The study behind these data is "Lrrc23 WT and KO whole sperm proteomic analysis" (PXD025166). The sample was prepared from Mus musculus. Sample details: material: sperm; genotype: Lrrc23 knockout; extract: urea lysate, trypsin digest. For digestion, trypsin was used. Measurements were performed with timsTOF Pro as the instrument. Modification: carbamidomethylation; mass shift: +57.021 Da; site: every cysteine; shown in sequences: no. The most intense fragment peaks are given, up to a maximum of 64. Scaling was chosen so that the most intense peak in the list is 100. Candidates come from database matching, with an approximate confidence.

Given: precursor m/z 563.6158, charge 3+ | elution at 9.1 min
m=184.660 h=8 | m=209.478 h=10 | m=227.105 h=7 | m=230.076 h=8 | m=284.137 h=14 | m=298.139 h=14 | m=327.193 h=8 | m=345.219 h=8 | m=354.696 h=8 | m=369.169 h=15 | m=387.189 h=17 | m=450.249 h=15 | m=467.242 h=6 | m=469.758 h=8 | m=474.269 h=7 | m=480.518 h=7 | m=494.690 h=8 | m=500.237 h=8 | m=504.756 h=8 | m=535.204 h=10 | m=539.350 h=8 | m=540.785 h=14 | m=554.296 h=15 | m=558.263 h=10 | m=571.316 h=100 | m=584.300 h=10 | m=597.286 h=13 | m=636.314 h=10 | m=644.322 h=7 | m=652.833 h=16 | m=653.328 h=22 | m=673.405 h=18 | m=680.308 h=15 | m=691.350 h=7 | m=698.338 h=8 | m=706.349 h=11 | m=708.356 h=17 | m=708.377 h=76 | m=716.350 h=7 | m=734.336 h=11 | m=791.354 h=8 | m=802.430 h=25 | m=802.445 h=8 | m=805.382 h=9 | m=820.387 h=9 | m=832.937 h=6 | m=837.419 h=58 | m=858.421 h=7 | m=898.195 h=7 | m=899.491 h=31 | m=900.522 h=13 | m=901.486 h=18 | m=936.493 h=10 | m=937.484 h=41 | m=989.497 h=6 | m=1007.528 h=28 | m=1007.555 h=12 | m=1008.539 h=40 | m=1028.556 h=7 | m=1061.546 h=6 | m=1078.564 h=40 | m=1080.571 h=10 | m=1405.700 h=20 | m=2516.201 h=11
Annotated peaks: 345.219 is y3 +AVR | 474.269 is y4 +E | 571.316 is y5 +P | 708.377 is y6 +H | 354.696 is y6^2 | 837.419 is y7 +E | 936.493 is y8 +V | 1007.528 is y9 +A | 1078.564 is y10 +A | 652.833 is y12^2 +PE | 1405.700 is y13 +T | 284.137 is b2 +PW | 554.296 is y5-17 | 691.350 is y6-17 | 820.387 is y7-17 | 989.497 is y9-18 | 1061.546 is y10-17 | 644.322 is y12-17^2 | 298.139 is int. PEA | 597.286 is int. PEAAVE | 653.328 is y12^2 iso1
Shortlist:
1) PWTPEAAVEHPEAVR, 99%
PTMs: none
Calculated monoisotopic mass: 1687.8318 Da
Precursor error: -3.7 ppm
Share of listed intensity explained: 48%
Cleavages seen: 10 of 14
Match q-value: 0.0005
Precursor neutral mass: 1687.826 Da
Peptide ends: one end was not made by the enzyme